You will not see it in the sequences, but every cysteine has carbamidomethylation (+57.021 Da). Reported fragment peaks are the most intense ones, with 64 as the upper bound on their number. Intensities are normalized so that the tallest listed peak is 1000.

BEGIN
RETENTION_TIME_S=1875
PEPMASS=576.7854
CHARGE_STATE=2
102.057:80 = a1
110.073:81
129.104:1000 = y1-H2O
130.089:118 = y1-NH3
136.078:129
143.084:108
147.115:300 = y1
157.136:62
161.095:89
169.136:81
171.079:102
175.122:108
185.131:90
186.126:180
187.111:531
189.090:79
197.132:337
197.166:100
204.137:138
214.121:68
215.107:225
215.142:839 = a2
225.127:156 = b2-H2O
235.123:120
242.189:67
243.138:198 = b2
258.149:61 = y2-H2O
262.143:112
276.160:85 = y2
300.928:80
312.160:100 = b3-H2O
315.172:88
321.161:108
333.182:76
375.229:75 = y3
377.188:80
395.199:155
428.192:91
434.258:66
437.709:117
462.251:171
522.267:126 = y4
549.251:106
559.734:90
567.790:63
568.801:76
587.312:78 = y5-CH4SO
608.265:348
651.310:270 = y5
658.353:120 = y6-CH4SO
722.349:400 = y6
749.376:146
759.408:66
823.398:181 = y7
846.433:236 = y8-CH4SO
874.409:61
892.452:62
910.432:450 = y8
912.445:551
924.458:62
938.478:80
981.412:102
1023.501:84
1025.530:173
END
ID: ELSTAEM[+15.9949]VEK
Assignment confidence: 99%
PTMs: oxidation on M7; Calculated monoisotopic mass: 1151.5380 Da; Precursor mass error: +15.8 ppm; Backbone bonds with an ion: 8 of 9; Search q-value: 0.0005; Source protein: Large ribosomal subunit protein uL29 (rpmC, A0A2R7ZTN3); Order taken from the database: E1-L2
Probably mixed in: KIYSITDEGK, 2+, precursor 577.32. Ions: 204.137 is y2, 242.189 is b2, 333.182 is y3, 749.376 is y7, 912.445 is y8, 1025.530 is y9

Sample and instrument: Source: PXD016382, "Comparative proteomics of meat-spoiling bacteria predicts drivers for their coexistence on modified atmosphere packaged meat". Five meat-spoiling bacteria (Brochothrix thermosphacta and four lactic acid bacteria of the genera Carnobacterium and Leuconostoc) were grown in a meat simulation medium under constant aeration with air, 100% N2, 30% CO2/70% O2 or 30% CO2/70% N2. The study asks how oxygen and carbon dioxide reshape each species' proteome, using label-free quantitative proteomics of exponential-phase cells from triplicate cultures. Recorded for this sample: material: bacterial cells; medium: meat simulation medium; time: exponential growth phase. The proteins were cleaved with trypsin. Note that the data were acquired on Q Exactive HF-X with HCD fragmentation.